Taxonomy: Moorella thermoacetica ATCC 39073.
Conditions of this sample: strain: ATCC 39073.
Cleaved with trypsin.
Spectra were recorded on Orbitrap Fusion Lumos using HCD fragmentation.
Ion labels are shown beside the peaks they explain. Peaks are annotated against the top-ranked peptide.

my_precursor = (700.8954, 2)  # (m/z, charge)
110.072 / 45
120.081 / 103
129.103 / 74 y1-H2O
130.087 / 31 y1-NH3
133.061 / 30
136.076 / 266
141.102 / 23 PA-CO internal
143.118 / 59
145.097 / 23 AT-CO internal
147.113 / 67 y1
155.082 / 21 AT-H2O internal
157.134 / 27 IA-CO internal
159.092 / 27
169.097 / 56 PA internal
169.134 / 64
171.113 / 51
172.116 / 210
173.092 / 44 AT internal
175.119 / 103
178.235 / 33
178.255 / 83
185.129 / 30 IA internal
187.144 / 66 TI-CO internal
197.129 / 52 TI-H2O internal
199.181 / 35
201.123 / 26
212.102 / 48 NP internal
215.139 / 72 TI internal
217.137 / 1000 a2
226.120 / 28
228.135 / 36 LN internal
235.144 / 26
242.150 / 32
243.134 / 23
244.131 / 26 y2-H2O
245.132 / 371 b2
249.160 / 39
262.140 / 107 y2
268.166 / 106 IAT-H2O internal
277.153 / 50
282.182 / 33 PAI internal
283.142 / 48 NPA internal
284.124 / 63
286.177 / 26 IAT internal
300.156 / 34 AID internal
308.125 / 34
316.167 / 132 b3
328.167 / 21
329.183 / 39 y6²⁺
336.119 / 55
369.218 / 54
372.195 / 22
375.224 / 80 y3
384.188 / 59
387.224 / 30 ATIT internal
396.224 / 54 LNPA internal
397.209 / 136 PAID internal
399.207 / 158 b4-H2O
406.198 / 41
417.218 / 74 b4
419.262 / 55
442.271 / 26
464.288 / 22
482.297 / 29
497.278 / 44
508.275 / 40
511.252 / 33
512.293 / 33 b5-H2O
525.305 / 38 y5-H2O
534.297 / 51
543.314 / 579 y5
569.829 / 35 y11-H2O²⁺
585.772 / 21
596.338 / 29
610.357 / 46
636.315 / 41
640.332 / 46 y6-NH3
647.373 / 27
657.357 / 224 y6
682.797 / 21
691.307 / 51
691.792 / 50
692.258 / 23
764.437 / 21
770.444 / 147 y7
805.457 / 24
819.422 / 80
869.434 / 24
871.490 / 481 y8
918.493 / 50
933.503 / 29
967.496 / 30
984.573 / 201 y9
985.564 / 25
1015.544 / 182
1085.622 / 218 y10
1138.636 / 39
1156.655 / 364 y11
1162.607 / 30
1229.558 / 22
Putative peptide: MIATITLNPAIDK
Estimated confidence: 99%
Modifications: none
Theoretical neutral mass: 1399.7745 Da
Intensity explained: 66%
Backbone bonds with an ion: 10 of 12
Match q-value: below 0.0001
Precursor neutral mass: 1399.776 Da